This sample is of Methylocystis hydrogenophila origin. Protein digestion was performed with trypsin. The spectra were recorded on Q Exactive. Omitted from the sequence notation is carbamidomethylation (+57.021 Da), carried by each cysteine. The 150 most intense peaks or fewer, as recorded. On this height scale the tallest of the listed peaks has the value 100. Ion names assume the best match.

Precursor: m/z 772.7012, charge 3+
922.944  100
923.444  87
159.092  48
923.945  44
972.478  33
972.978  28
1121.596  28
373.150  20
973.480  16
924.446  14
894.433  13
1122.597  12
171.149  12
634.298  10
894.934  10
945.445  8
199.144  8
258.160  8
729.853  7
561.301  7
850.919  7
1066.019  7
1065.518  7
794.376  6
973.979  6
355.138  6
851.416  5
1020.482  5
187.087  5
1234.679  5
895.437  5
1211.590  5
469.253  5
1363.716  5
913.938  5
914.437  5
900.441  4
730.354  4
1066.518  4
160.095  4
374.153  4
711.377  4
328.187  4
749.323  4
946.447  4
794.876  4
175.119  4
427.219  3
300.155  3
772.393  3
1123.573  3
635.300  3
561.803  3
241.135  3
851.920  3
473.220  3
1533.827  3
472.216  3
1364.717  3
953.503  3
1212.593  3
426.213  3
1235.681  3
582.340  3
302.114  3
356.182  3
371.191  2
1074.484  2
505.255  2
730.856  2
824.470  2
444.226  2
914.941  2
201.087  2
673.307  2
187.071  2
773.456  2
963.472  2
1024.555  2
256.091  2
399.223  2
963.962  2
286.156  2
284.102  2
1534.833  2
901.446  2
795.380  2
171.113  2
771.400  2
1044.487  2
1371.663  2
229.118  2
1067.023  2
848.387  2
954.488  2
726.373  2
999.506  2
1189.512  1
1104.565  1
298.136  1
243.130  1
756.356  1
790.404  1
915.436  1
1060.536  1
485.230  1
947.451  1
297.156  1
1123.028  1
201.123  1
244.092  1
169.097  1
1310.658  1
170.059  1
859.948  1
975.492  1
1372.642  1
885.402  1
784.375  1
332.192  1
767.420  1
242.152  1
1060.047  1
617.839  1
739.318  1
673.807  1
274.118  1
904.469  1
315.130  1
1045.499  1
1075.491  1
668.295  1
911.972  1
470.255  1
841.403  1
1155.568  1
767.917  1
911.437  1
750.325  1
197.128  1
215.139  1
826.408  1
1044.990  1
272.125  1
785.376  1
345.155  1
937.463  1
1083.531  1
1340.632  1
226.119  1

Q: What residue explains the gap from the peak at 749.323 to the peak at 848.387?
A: The gap comes to 99.064. The residue that fits is valine (V), residue mass 99.068.

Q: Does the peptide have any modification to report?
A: No, none.

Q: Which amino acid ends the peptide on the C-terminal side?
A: R (arginine).

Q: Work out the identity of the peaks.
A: y1 = 175.119, y4 = 505.255, y5 = 634.298, y6 = 749.323, y7 = 848.387, y8 = 945.445, y9 = 1074.484, y10 = 1189.512, y11²⁺ = 673.307, y12²⁺ = 729.853, y13²⁺ = 794.376, y14²⁺ = 850.919, y15²⁺ = 894.433, y16²⁺ = 922.944, y17²⁺ = 972.478, y18²⁺ = 1065.518, y19²⁺ = 1123.028, b2 = 187.071, b3 = 373.150, b4 = 472.216, b12 = 1371.663, y16-H2O²⁺ = 913.938, y17-H2O²⁺ = 963.472, b3-H2O = 355.138, a3 = 345.155, a4 = 444.226, internal-PV = 197.128, internal-SL = 201.123, internal-WV-CO = 258.160, internal-DW-CO = 274.118, internal-WV = 286.156, internal-DW = 302.114, immonium W = 159.092, immonium W 13C = 160.095, b3 13C = 374.153, y5 13C = 635.300, y11²⁺ 13C = 673.807, y12²⁺ 13C = 730.354, y12²⁺ 13C2 = 730.856, y6 13C = 750.325, y13²⁺ 13C = 794.876, y13²⁺ 13C2 = 795.380, y14²⁺ 13C = 851.416, y14²⁺ 13C2 = 851.920, y15²⁺ 13C = 894.934, y15²⁺ 13C2 = 895.437, y16-H2O²⁺ 13C = 914.437, y16-H2O²⁺ 13C2 = 914.941, y16-H2O²⁺ 13C3 = 915.436, y16²⁺ 13C = 923.444, y16²⁺ 13C2 = 923.945, y16²⁺ 13C3 = 924.446, y8 13C = 946.447, y8 13C2 = 947.451, y17²⁺ 13C = 972.978, y17²⁺ 13C2 = 973.480, y17²⁺ 13C3 = 973.979, y18²⁺ 13C = 1066.019, y18²⁺ 13C2 = 1066.518, y18²⁺ 13C3 = 1067.023, y9 13C = 1075.491

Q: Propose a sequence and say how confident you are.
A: ADWVGSLELRDEPVDEQAMR - 99%